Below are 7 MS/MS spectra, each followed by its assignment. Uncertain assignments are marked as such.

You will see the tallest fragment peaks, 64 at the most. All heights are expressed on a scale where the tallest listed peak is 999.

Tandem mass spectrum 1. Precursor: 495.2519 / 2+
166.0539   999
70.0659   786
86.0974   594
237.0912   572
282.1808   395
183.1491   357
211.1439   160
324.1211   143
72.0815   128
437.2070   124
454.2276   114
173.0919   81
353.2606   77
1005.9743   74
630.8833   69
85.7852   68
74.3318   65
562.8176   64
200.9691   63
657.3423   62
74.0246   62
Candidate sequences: {"GDPLAVLSAM[+15.9949]": "very strong"}
Peaks accounted for: 70.0659 = imm P, 72.0815 = imm V, 86.0974 = imm L/I, 166.0539 = y1, 173.0919 = y2-CH4SO, 183.1491 = PL-CO internal, 211.1439 = PL internal, 237.0912 = y2, 282.1808 = PLA internal, 324.1211 = y3, 437.2070 = y4, 454.2276 = b5

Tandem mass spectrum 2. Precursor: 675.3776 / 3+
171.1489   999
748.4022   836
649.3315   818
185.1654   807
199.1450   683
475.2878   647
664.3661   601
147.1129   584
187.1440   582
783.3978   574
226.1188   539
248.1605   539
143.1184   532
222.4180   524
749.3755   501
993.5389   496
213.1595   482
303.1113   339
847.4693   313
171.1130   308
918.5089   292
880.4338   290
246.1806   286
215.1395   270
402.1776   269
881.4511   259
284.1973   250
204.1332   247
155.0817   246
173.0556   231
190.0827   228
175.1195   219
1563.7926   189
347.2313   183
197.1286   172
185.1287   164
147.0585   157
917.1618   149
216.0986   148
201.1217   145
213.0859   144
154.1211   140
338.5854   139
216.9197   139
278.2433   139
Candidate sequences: {"LTAERPDPILAVVC[+71.0371]GAVTK": "strong"}
Peaks accounted for: 147.1129 = y1, 187.1440 = a2, 197.1286 = b2-H2O, 201.1217 = y4-NH3++, 215.1395 = b2, 248.1605 = y2, 284.1973 = LAV internal, 303.1113 = C[+71.0371]GA internal, 347.2313 = y3, 402.1776 = VC[+71.0371]GA internal, 475.2878 = y5, 649.3315 = y6, 748.4022 = y7, 783.3978 = b7, 847.4693 = y8, 918.5089 = y9, 993.5389 = b9

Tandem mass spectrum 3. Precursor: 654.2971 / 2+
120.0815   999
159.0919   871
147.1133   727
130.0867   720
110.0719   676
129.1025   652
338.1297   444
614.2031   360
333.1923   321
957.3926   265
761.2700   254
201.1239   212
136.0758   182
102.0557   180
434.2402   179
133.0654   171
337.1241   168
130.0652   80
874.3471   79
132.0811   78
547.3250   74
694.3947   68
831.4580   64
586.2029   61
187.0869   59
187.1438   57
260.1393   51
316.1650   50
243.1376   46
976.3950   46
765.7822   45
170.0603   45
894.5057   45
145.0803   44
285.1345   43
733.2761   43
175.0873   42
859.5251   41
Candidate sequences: {"C[+39.9949]GFEHFLTWK": "moderate"}
Peaks accounted for: 102.0557 = imm E, 110.0719 = imm H, 120.0815 = imm F, 129.1025 = y1-H2O, 130.0867 = y1-NH3, 147.1133 = y1, 159.0919 = imm W, 285.1345 = HF internal, 316.1650 = y2-NH3, 333.1923 = y2, 434.2402 = y3, 547.3250 = y4, 614.2031 = b5, 694.3947 = y5, 733.2761 = a6, 761.2700 = b6, 831.4580 = y6, 874.3471 = b7, 957.3926 = b8-H2O

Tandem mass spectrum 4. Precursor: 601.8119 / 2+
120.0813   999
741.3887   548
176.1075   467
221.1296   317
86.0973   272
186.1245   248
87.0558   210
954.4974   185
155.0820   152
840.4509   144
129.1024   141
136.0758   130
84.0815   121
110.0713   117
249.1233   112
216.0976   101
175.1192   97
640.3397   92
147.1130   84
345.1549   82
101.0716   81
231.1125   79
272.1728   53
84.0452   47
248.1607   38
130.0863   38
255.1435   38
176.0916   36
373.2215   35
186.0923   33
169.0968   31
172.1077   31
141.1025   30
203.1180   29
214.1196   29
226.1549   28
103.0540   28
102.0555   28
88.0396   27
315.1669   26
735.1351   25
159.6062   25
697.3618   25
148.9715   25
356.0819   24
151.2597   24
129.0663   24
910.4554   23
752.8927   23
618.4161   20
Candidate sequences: {"FTNVTN[-17.0265]GITPR": "moderate"}
Peaks accounted for: 86.0973 = imm L/I, 87.0558 = imm N, 120.0813 = imm F, 175.1192 = y1, 186.1245 = NV-CO internal, 214.1196 = NV internal, 216.0976 = TN internal, 221.1296 = a2, 231.1125 = b2-H2O, 249.1233 = b2, 255.1435 = y2-NH3, 272.1728 = y2, 315.1669 = TNV internal, 345.1549 = b3-H2O, 373.2215 = y3, 640.3397 = y6, 741.3887 = y7, 840.4509 = y8, 954.4974 = y9

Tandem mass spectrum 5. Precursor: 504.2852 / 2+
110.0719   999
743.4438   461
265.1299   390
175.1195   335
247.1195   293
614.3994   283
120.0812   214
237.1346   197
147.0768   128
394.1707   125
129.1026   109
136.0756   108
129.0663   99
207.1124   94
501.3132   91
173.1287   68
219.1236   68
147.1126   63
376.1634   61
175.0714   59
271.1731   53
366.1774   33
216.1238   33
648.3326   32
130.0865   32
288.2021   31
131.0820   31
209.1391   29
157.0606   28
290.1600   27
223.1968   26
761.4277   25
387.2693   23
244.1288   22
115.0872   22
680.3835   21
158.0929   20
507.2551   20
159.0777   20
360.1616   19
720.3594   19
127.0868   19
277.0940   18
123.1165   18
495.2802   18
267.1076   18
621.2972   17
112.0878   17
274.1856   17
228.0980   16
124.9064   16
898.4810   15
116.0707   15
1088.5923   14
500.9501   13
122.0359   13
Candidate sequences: {"[+27.9949]-VHELNVIR": "strong"}
Peaks accounted for: 110.0719 = imm H, 112.0878 = imm R-NH3, 158.0929 = y1-NH3, 175.1195 = y1, 237.1346 = a2, 247.1195 = b2-H2O, 265.1299 = b2, 267.1076 = HE internal, 271.1731 = y2-NH3, 288.2021 = y2, 366.1774 = a3, 376.1634 = b3-H2O, 387.2693 = y3, 394.1707 = b3, 495.2802 = prec-H2O++, 501.3132 = y4, 507.2551 = b4, 614.3994 = y5, 621.2972 = b5, 720.3594 = b6, 743.4438 = y6

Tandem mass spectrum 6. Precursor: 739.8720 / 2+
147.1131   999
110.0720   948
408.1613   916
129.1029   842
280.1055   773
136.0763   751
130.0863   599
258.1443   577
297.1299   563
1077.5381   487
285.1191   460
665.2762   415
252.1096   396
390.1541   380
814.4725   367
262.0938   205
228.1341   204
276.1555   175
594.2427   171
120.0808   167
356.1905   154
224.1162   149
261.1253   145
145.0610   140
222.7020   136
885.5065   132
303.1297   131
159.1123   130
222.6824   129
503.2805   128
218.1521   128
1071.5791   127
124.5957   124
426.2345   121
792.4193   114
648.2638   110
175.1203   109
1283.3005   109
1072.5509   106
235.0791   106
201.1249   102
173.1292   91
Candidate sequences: {"[+27.9949]-NHQWAPTLNIEK": "strong"}
Peaks accounted for: 110.0720 = imm H, 129.1029 = y1-H2O, 130.0863 = y1-NH3, 147.1131 = y1, 228.1341 = LN internal, 252.1096 = a2, 258.1443 = y2-H2O, 262.0938 = b2-H2O, 276.1555 = y2, 280.1055 = b2, 390.1541 = b3-H2O, 408.1613 = b3, 426.2345 = PTLN internal, 503.2805 = y4, 594.2427 = b4, 648.2638 = b5-NH3, 665.2762 = b5, 814.4725 = y7, 885.5065 = y8, 1071.5791 = y9

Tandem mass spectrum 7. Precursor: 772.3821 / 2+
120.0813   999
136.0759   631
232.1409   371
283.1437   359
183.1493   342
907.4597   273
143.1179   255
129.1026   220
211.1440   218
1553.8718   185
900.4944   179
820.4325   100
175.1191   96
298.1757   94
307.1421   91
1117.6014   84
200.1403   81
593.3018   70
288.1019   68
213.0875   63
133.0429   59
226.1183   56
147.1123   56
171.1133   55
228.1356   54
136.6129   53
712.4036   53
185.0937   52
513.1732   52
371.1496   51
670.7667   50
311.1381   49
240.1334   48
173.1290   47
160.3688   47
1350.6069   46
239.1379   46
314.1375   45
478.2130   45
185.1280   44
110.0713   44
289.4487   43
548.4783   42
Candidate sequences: {"FYDPLSGGIFVDGR as its M+1 isotope": "very strong"}
Peaks accounted for: 120.0813 = imm F, 136.0759 = imm Y, 143.1179 = GI-CO internal, 171.1133 = GI internal, 175.1191 = y1, 183.1493 = PL-CO internal, 185.0937 = DP-CO internal, 211.1440 = PL internal, 213.0875 = DP internal, 228.1356 = GGI internal, 232.1409 = y2, 283.1437 = a2, 298.1757 = PLS internal, 311.1381 = b2, 593.3018 = y5, 820.4325 = y8, 907.4597 = y9, 1117.6014 = y11

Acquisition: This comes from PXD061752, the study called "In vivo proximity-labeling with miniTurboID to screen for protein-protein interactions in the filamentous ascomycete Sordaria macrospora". The sample is from Sordaria macrospora. The proteins underwent trypsin digestion. Instrument used: Q Exactive HF. Processing: isotope clusters collapsed and converted to charge 1; other peaks left as measured.